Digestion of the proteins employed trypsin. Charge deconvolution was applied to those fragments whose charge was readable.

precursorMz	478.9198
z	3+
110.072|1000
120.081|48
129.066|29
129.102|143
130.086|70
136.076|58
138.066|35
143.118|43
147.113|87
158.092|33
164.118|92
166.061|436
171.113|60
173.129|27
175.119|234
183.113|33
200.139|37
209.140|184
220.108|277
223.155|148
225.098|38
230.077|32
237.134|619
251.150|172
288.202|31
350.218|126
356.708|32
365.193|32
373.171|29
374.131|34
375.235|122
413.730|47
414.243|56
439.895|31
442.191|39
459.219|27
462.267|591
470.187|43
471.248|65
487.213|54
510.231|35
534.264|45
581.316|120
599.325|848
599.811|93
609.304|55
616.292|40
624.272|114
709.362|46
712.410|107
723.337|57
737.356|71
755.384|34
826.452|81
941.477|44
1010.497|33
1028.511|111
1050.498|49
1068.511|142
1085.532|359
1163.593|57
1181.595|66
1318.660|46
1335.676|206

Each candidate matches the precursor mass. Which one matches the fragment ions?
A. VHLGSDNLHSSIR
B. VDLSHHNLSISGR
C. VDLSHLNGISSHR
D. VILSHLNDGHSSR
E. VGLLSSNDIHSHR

Result: A, VHLGSDNLHSSIR. Matched b and y fragment ions: 19 for A, 2 for B, 3 for C, 2 for D and 2 for E.

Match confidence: 0.99
Fragment matches: 110.072 imm(H); 599.325 y(5); 237.134 b(2); 462.267 y(4); 1085.532 y(10); 175.119 y(1); 1335.676 y(12); 209.140 a(2); 251.150 HL internal; 223.155 HL-CO internal; 1068.511 y(10)-NH3; 350.218 b(3); 375.235 y(3); 581.316 y(5)-H2O; 1028.511 y(9); 712.410 y(6); 599.811 y(11)++; 826.452 y(7); 1181.595 y(11)-NH3; 471.248 y(8)++; 171.113 LG internal; 723.337 b(7); 609.304 b(6); 413.730 y(7)++; 1318.660 y(12)-NH3; 534.264 y(10)-H2O++; 941.477 y(8); 143.118 LG-CO internal; 225.098 HS internal; 374.131 GSDN internal; 1010.497 y(9)-H2O; 158.092 y(1)-NH3; 356.708 y(6)++; 230.077 DN internal; 365.193 NLH internal; 288.202 y(2); 373.171 LGSD internal